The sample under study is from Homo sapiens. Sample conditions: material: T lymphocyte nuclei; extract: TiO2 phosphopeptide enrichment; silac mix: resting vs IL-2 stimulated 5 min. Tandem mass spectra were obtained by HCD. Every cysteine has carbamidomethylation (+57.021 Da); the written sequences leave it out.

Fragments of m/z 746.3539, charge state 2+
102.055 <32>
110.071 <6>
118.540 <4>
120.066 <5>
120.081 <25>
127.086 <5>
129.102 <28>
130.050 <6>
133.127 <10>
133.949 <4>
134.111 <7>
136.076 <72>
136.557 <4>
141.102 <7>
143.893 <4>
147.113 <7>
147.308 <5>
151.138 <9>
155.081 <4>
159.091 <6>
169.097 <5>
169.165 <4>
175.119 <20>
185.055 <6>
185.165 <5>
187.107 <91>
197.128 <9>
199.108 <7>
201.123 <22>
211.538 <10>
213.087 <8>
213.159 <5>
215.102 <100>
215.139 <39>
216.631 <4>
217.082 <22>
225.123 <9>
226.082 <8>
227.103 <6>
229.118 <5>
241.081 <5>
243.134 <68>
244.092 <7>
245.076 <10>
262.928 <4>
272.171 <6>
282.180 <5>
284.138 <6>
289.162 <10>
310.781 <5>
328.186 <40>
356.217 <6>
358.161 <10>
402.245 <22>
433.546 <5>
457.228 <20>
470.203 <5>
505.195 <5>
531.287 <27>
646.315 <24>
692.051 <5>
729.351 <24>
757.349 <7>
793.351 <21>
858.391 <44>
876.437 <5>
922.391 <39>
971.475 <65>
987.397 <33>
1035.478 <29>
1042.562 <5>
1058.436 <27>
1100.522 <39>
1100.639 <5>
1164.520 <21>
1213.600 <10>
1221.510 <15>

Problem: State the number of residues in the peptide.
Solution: 12 residues in total.

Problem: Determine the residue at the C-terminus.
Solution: R = arginine.

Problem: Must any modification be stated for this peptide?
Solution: Yes. Present: oxidation on M7.

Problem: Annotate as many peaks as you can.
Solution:
  215.10 b2
  187.11 a2
  971.48 y8-CH4SO
  858.39 y7-CH4SO
  328.19 b3
  1100.52 y9-CH4SO
  922.39 y7
  102.06 immonium E
  1035.48 y8
  531.29 y4
  729.35 y6-CH4SO
  646.32 y5
  402.25 y3
  793.35 y6
  1164.52 y9
  457.23 b4
  175.12 y1
  289.16 y2
  358.16 internal-DEL
  1213.60 y10-CH4SO
  356.22 internal-LEL
  505.20 internal-LEM(+15.99)D

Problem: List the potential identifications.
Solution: DVLELEM(+15.99)DELNR
Reliability: 99%